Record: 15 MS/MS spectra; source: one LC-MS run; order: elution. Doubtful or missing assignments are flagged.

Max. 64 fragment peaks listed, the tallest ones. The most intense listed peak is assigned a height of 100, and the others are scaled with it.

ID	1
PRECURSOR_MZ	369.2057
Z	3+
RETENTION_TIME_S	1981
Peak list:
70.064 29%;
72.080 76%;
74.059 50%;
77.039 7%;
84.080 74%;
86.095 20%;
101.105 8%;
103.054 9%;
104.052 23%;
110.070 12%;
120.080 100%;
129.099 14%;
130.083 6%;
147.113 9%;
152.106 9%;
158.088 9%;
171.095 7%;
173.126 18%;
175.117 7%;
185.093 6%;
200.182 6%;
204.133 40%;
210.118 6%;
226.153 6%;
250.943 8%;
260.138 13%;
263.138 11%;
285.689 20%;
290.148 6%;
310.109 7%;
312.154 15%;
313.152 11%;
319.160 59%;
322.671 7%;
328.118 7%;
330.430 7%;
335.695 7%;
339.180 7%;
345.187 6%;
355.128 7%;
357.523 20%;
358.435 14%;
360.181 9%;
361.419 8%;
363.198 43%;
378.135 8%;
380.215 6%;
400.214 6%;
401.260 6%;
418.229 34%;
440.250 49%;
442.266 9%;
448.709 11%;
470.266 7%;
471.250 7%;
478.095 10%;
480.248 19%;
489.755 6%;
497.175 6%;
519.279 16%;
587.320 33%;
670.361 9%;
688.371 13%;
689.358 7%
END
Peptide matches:
  KPDVFTVN[Deamidated]GK - fairly confident
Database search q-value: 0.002
From protein: Membrane protein (aniA, I3R6M2)
Position in protein: 245-254
Fragment annotation:
147.11  y1
74.06  y1^2+
204.13  y2
319.16  y3
418.23  y4
519.28  y5
260.14  y5^2+
226.15  b2
171.10  b3^2+
440.25  b4
587.32  b5
688.37  b6
480.25  b9^2+
670.36  b6-H2O
363.20  prec-H2O^3+
312.15  int(PDV)
70.06  P immonium
72.08  V immonium
84.08  K-NH3 immonium
120.08  F immonium

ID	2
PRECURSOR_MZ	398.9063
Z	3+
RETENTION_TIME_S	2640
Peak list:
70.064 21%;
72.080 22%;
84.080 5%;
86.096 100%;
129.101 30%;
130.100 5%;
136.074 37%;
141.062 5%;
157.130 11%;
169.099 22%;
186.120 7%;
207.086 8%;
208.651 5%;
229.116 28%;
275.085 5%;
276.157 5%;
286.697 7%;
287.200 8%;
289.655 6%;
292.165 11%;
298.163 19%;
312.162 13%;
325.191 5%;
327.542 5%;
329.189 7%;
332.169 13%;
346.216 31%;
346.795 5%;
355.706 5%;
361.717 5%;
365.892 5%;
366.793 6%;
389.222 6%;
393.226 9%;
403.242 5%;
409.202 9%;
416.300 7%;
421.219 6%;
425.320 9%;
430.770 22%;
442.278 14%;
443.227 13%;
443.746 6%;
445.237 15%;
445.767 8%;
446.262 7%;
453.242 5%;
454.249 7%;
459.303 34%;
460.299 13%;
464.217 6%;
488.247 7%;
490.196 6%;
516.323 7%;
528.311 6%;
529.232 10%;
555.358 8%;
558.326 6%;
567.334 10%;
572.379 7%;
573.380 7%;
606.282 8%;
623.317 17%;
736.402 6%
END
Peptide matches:
  YKPAYLLK[Carbamyl]R - fairly confident
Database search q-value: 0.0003
From protein: 3-hydroxyacyl-CoA dehydrogenase (hbd1, I3R4Q6)
Position in protein: 259-267
Fragment annotation:
346.22  y2
459.30  y3
286.70  y4^2+
516.32  y8^2+
292.17  b2
389.22  b3
623.32  b5
312.16  b5^2+
736.40  b6
329.19  y2-NH3
442.28  y3-NH3
555.36  y4-NH3
443.23  b4-NH3
393.23  prec-NH3^3+
558.33  int(PAYLL)
70.06  P immonium
84.08  K-NH3 immonium
86.10  L/I immonium
136.07  Y immonium

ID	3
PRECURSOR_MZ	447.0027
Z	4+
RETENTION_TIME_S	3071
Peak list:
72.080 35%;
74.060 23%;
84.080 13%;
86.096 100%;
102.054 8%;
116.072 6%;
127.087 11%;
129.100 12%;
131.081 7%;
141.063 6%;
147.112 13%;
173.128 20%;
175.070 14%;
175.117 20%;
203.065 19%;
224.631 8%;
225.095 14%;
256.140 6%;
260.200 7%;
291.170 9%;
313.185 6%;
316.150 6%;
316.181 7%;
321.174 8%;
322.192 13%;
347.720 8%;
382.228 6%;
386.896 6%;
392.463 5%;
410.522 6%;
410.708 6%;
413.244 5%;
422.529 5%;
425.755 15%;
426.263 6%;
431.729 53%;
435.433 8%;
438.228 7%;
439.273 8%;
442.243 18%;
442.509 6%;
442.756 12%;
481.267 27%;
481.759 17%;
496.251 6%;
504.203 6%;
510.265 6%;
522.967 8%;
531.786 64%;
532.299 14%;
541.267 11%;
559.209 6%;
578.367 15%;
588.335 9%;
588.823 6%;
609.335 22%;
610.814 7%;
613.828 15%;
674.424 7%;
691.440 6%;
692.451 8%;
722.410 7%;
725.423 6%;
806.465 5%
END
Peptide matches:
  LSHTAVLTVGTRPEFR with an M+1 precursor - fairly confident
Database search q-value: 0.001
From protein: Acetyl transferase (hat-1, I3R862)
Position in protein: 158-173
Fragment annotation:
175.12  y1
322.19  y2
431.73  y7^2+
481.27  y8^2+
321.17  y8^3+
531.79  y9^2+
588.34  y10^2+
510.27  b5
609.34  b6
722.41  b7
173.13  a2
442.24  prec-H2O^4+
72.08  V immonium
74.06  T immonium
86.10  L/I immonium
102.05  E immonium

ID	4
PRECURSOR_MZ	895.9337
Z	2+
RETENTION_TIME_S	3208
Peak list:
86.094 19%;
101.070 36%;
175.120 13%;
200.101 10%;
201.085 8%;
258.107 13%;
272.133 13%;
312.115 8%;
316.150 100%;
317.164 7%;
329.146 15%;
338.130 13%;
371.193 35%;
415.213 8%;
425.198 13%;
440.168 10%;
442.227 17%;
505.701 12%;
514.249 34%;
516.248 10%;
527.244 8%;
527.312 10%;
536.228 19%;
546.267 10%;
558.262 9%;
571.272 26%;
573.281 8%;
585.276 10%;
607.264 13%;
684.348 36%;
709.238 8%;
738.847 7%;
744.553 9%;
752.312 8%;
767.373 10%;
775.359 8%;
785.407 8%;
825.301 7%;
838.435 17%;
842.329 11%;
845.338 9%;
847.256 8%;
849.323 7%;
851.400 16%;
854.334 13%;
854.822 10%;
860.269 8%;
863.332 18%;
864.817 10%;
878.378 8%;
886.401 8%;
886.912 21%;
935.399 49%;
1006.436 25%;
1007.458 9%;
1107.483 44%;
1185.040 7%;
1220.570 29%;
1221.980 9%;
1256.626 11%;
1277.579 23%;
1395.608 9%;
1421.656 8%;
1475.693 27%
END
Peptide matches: none found

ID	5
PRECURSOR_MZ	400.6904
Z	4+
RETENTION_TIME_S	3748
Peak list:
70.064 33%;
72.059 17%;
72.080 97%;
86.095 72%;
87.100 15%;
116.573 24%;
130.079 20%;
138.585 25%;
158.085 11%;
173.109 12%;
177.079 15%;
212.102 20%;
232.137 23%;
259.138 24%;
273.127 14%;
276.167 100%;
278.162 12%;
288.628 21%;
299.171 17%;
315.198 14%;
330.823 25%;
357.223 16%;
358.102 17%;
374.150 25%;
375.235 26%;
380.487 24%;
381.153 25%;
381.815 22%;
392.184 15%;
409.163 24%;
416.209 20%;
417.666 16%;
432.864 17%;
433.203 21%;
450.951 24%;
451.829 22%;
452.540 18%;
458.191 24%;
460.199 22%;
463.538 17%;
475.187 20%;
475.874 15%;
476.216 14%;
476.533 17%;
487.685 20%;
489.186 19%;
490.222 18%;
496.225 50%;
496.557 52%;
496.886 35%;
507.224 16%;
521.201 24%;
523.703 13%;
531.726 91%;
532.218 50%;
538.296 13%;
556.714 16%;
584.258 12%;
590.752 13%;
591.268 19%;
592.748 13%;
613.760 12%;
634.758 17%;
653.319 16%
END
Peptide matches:
  LDTHLTLDDYVTR with a calcium ion in place of two protons (+37.947 Da); the site is not settled - fairly confident
From protein: Poly(3-hydroxyalkanoate) polymerase subunit PhaC (phaC, I3R9Z4)
Position in protein: 114-126
Fragment annotation:
276.17  y2
138.59  y2^2+
375.24  y3
538.30  y4
653.32  y5
460.20  y7^2+
496.23  y12^3+
531.73  b9^2+
259.14  y2-NH3
357.22  y3-H2O
72.08  V immonium
86.10  L/I immonium
496.56  y12^3+ iso1

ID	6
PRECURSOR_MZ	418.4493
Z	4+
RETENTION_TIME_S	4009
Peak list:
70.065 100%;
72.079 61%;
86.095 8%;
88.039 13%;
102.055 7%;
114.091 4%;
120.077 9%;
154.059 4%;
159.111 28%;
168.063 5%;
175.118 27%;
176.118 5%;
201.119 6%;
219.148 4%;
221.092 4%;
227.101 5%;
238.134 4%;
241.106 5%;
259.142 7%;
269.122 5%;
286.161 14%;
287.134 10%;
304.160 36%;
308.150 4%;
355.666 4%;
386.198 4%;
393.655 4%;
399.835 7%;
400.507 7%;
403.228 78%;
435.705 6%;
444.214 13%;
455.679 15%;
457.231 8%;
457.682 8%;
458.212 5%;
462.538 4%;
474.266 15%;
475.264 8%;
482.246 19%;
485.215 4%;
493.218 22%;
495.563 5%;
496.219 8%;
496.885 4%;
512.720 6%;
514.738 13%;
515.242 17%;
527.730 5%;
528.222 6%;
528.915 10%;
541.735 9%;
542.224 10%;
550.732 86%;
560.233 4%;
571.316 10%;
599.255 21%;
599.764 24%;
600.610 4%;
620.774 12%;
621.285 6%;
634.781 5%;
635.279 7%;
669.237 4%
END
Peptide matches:
  SVVFTNLADDPAVER and a calcium ion in place of two protons (+37.947 Da), position not fixed by the fragments - tentative
Fragment annotation:
175.12  y1
304.16  y2
403.23  y3
474.27  y4
571.32  y5
286.16  y5^2+
455.68  y8^2+
287.13  y2-NH3
386.20  y3-NH3
560.23  y10-H2O^2+
159.11  a2
70.07  P immonium
72.08  V immonium
86.10  L/I immonium
88.04  D immonium
102.06  E immonium

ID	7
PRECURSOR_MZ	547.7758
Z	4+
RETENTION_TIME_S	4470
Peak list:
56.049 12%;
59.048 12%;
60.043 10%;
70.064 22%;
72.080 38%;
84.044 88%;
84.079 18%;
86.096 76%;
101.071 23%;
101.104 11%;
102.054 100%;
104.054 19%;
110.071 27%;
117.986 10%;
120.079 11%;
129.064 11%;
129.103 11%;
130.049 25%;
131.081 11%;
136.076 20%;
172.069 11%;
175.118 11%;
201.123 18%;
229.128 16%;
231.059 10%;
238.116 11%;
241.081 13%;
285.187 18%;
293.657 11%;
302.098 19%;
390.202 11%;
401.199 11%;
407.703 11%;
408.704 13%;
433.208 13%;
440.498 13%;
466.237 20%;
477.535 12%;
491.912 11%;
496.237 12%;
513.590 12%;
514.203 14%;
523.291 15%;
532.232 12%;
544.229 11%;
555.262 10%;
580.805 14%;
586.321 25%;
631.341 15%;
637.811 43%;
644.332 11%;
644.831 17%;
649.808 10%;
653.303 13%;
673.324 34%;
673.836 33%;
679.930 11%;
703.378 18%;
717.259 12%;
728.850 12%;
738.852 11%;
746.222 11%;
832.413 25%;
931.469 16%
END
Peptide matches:
  IK[Carbamyl]TAEQEADDIVEEAEAKR - doubtful
  [Carbamyl]-IKTAEQEADDIVEEAEAKR - doubtful
Fragment annotation (best match):
175.12  y1
703.38  y6
832.41  y7
931.47  y8
466.24  y8^2+
637.81  y11^2+
673.32  y12^2+
285.19  b2
586.32  b5
293.66  b5^2+
407.70  y7-H2O^2+
728.85  y13-H2O^2+
302.10  int(ADD)
72.08  V immonium
84.04  E-H2O immonium
84.08  K-NH3 immonium
86.10  L/I immonium
101.07  Q immonium
102.05  E immonium

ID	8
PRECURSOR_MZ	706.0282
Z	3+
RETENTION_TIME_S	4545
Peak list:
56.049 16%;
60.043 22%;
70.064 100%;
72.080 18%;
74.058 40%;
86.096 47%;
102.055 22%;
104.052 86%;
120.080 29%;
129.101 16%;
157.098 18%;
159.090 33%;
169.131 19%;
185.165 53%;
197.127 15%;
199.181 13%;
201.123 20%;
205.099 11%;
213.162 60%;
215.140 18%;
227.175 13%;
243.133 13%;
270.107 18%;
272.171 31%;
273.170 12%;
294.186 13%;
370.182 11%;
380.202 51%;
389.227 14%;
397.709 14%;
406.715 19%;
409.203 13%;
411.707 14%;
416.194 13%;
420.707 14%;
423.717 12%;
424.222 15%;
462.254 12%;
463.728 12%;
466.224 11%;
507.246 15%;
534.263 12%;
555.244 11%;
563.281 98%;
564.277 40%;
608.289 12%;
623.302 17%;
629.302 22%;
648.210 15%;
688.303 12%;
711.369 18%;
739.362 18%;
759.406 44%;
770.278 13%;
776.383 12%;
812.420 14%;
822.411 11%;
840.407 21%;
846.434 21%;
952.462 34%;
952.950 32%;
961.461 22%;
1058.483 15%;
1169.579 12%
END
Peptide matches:
  LVPPGSTTVATMS[Formyl]SPVPGDFK - tentative
Fragment annotation:
294.19  y2
409.20  y3
466.22  y4
563.28  y5
759.41  y7
380.20  y7^2+
846.43  y8
423.72  y8^2+
961.46  y9
952.46  y19^2+
213.16  b2
129.10  y1-H2O
185.17  a2
197.13  int(VP)
201.12  int(TV)
270.11  int(PGD)
70.06  P immonium
72.08  V immonium
86.10  L/I immonium
104.05  M immonium
120.08  F immonium

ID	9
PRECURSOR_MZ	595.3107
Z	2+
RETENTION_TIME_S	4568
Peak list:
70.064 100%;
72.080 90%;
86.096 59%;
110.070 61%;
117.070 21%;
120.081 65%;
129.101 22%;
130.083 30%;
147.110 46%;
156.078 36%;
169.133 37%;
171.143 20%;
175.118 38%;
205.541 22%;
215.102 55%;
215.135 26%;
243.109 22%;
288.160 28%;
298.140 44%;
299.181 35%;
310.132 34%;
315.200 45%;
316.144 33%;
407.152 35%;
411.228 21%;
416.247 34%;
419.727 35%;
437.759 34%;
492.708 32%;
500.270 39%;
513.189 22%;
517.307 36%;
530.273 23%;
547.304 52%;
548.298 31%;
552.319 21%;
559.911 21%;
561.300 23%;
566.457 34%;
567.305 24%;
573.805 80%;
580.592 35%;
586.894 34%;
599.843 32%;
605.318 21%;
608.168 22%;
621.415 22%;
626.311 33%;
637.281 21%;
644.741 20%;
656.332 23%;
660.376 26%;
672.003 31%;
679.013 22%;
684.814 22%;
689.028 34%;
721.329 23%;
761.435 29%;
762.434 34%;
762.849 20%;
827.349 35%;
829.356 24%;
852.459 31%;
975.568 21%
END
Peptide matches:
  [Carbamyl]-FFHLADTPAK - doubtful
Fragment annotation:
147.11  y1
315.20  y3
416.25  y4
852.46  y8
500.27  y9^2+
129.10  y1-H2O
130.08  y1-NH3
70.06  P immonium
86.10  L/I immonium
110.07  H immonium
120.08  F immonium

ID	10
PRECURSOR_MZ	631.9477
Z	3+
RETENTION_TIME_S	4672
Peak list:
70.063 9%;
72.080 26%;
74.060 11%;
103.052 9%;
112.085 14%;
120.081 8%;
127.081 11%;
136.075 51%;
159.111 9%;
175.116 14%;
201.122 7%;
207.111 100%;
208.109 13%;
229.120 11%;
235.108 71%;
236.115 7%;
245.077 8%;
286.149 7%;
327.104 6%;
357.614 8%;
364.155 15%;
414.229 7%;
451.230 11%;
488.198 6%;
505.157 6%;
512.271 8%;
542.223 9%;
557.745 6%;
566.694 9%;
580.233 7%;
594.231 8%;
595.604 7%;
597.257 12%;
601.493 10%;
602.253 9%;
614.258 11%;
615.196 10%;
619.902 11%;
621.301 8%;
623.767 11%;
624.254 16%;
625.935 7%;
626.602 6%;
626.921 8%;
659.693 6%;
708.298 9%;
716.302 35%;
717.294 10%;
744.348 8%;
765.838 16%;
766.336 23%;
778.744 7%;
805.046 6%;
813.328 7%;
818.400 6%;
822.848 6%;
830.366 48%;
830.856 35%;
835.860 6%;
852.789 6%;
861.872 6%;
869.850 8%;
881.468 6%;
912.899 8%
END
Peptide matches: unassigned

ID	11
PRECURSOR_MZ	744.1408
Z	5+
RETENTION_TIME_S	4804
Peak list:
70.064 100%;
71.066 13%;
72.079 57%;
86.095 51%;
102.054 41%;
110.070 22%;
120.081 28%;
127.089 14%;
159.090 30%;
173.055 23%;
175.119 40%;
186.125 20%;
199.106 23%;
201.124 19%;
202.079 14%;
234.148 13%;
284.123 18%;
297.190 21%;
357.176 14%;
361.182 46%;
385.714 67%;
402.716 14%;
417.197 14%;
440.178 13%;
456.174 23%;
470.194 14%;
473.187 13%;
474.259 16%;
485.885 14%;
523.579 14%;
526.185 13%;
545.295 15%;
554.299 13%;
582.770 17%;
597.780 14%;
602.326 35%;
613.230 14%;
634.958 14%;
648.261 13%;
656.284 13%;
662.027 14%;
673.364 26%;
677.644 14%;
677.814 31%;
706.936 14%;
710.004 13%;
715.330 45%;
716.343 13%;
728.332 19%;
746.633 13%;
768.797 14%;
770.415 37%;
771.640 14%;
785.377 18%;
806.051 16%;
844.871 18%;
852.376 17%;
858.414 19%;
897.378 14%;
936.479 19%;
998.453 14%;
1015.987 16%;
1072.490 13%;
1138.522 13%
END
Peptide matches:
  NVTHNGC[Carbamidomethyl]GHILHDLFWQNMSPEGGDEPAGALADR with an M+1 precursor - tentative
  NVTHNGC[Carbamidomethyl]GHILHDLFWQN[Deamidated]MSPEGGDEPAGALADR - doubtful
  NVTHN[Deamidated]GC[Carbamidomethyl]GHILHDLFWQNMSPEGGDEPAGALADR - doubtful
  NVTHNGC[Carbamidomethyl]GHILHDLFWQ[Deamidated]NMSPEGGDEPAGALADR - doubtful
Fragment annotation (best match):
175.12  y1
361.18  y3
474.26  y4
545.30  y5
602.33  y6
673.36  y7
770.42  y8
385.71  y8^2+
677.81  y14^2+
728.33  b13^2+
485.89  b13^3+
523.58  b14^3+
858.41  b15^2+
1072.49  b18^2+
715.33  b18^3+
186.13  a2
173.06  int(GD)
201.12  int(VT)
284.12  int(PEG)
456.17  int(PEGGD)
70.06  P immonium
72.08  V immonium
86.10  L/I immonium
102.05  E immonium
110.07  H immonium
120.08  F immonium
159.09  W immonium
71.07  P immonium iso1

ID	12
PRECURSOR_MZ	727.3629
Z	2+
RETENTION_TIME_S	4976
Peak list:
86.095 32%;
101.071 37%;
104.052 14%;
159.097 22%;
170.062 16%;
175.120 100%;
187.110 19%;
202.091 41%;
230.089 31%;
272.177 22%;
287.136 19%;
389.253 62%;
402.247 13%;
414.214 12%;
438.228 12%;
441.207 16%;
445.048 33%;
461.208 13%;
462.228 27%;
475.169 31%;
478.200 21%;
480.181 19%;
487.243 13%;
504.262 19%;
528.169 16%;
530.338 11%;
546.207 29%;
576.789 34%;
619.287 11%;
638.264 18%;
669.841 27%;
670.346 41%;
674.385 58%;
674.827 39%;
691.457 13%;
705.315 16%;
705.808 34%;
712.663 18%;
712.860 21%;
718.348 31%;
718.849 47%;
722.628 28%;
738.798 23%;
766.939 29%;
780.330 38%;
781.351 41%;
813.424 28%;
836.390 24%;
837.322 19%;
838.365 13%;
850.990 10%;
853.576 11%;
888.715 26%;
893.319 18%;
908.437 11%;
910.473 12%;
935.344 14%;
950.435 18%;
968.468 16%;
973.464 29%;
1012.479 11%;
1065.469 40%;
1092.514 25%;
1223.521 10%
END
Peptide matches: no peptide assigned

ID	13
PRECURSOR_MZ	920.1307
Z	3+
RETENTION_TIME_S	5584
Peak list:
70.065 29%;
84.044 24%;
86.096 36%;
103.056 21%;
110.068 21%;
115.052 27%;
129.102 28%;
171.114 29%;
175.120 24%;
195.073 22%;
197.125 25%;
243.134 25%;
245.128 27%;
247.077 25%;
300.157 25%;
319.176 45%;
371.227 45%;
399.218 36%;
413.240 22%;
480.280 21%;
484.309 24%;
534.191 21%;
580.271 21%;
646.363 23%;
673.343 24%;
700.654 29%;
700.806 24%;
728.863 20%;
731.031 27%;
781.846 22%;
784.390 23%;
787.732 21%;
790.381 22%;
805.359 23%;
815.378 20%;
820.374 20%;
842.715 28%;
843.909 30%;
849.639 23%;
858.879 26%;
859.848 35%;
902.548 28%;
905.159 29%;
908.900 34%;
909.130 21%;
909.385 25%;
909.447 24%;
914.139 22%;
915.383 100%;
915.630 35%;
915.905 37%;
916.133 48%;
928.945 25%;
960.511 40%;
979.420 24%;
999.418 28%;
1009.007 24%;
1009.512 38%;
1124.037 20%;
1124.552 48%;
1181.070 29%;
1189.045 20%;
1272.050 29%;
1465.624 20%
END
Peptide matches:
  IEGVLDDPEPTAPVTELGDSAVVLSGR and a sodium ion in place of a proton (+21.982 Da), position not fixed by the fragments - tentative
Fragment annotation:
175.12  y1
319.18  y3
960.51  y10
1009.01  y20^2+
1124.04  y22^2+
243.13  b2
300.16  b3
399.22  b4
371.23  a4
914.14  prec-H2O^3+
70.07  P immonium
84.04  E-H2O immonium
86.10  L/I immonium
1009.51  y20^2+ iso1

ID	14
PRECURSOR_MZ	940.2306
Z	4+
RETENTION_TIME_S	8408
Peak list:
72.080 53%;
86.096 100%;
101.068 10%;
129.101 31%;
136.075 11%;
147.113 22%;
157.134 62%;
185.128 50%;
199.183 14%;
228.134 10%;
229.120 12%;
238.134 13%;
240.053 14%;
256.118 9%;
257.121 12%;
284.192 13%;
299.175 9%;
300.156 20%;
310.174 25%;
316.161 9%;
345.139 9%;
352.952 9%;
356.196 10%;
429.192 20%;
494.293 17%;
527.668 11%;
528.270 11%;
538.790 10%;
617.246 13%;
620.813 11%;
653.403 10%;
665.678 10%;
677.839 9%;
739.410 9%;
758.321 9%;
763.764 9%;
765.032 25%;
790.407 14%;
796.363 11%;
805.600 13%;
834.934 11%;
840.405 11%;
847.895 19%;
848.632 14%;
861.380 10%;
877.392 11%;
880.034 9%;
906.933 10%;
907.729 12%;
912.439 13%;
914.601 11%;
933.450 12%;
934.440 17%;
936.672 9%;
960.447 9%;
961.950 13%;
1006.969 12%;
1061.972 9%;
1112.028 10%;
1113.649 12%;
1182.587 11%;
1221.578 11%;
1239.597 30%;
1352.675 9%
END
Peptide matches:
  ALDEVN[Deamidated]DGFEELKEYIAGQVALIGTNDNPFALYK - tentative
  ALDEVNDGFEELKEYIAGQVALIGTNDNPFALYK with an M+1 precursor - tentative
From protein: Large ribosomal subunit protein uL10 (rplJ, I3R884)
Position in protein: 70-103
Fragment annotation (best match):
147.11  y1
310.17  y2
494.29  y4
1182.59  y10
1239.60  y11
1352.68  y12
185.13  b2
300.16  b3
429.19  b4
528.27  b5
758.32  b7
877.39  b15^2+
129.10  y1-H2O
1221.58  y11-H2O
960.45  b17-H2O^2+
157.13  a2
228.13  int(QV)
229.12  int(LD)
72.08  V immonium
86.10  L/I immonium
136.08  Y immonium

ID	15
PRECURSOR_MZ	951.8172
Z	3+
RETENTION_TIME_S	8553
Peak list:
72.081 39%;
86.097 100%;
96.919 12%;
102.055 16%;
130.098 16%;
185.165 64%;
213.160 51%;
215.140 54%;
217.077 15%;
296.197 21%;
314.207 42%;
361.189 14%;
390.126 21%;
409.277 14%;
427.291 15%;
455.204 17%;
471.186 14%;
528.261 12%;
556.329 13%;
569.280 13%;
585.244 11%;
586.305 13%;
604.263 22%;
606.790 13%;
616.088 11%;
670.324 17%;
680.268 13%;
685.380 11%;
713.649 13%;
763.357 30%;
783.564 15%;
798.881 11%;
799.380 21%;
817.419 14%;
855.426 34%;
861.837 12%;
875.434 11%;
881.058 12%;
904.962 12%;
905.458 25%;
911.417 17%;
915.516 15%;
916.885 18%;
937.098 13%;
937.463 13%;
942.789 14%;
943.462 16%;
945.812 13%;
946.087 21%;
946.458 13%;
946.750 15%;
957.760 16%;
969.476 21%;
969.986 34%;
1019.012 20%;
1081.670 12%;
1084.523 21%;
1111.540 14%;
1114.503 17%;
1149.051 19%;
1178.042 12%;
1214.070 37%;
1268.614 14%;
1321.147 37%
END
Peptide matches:
  LVTLEEMVEVIADAAGTDVEVVHAGER with an M+1 precursor - confident
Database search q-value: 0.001
From protein: Epimerase (HFX_0842, I3R2V3)
Position in protein: 228-254
Fragment annotation:
361.19  y3
569.28  y5
1268.61  y12
670.32  y13^2+
763.36  y15^2+
798.88  y16^2+
855.43  y17^2+
904.96  y18^2+
969.48  y19^2+
1019.01  y20^2+
1084.52  y21^2+
1149.05  y22^2+
213.16  b2
314.21  b3
427.29  b4
556.33  b5
685.38  b6
296.20  b3-H2O
409.28  b4-H2O
185.17  a2
945.81  prec-NH3^3+
215.14  int(TL)
72.08  V immonium
86.10  L/I immonium
102.06  E immonium
799.38  y16^2+ iso1
905.46  y18^2+ iso1
969.99  y19^2+ iso1

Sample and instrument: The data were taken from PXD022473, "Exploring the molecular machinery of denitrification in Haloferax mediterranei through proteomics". The origin of the sample is Haloferax mediterranei ATCC 33500. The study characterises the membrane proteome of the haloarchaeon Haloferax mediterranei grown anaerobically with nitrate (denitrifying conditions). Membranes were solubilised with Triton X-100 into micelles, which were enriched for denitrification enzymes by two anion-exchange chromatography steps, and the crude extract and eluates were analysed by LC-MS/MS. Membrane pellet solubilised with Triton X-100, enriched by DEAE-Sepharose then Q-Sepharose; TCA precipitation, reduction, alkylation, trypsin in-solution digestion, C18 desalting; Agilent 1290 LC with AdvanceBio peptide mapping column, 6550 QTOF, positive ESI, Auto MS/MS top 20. Experimental condition: strain: R-4 (ATCC 33500); material: membrane fraction (detergent micelles); genotype: wild type; treatment: anaerobic with 50 mM nitrate (denitrifying); time: 6 days anaerobic incubation; medium: 20% salt water with 0.5% yeast extract; extract: Triton X-100 solubilised membrane proteins; method: reversed-phase peptide LC, positive ESI QTOF, Auto MS/MS. Digestion enzyme: trypsin. MS/MS fragmentation: CID.